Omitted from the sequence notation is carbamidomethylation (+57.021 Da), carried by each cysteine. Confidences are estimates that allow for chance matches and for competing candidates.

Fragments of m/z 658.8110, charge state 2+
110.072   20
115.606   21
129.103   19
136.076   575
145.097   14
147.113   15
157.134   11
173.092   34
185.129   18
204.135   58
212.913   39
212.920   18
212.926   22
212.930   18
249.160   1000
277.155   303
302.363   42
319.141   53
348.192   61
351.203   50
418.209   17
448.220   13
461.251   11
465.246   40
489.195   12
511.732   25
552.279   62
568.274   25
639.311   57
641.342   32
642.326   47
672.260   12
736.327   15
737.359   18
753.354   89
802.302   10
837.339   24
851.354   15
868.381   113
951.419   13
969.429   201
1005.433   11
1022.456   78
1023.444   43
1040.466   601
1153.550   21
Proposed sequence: YIATDNSSNFGK
Est. probability: 0.50
Next best: YLATDNSSNFGK (confidence 0.50)
I/L variants: identical fragment masses.
Interpreted peaks under the best match:
129.103: y1-H2O
136.076: Imm-Y
145.097: internal AT-CO
147.113: y1
157.134: internal IA-CO
173.092: internal AT
185.129: internal IA
204.135: y2
249.160: a2
277.155: b2
319.141: internal NFG
348.192: b3
351.203: y3
448.220: y4-NH3
465.246: y4
511.732: y10-H2O++
552.279: y5
568.274: y11-H2O++
639.311: y6
736.327: y7-NH3
753.354: y7
851.354: y8-NH3
868.381: y8
951.419: y9-H2O
969.429: y9
1022.456: y10-H2O
1023.444: y10-NH3
1040.466: y10
1153.550: y11

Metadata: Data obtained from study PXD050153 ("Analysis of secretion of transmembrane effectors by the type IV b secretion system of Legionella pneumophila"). Source organism: Legionella pneumophila. Proteins were cut into peptides with trypsin. Fragmentation was carried out by HCD, with Q Exactive as the instrument.